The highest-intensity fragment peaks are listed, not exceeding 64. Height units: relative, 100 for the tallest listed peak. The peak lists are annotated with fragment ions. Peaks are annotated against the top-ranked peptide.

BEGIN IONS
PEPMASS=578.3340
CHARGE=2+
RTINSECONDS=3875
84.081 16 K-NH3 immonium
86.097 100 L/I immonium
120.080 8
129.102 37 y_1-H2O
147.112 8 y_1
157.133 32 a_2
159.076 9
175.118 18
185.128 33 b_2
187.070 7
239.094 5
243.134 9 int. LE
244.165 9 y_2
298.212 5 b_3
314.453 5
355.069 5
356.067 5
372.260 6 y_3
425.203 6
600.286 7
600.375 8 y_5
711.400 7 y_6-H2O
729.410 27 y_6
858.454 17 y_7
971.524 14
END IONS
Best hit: LALEELDKPK (99%)
Modified residues: none | Chemical formula: C52H90N12O17 | Explained intensity: 78% | Bonds covered: 7 of 9 | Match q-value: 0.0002 | Measured neutral mass: 1154.653 Da | Order not fixed by the main ion series: L1-A2, L6-D7

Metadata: Origin (species): Chlamydomonas reinhardtii. The sample: material: soluble secretome of mating gametes; extract: SDS-PAGE gel slice, tryptic digest. The digest was prepared with trypsin. Acquisition was done on Orbitrap Fusion.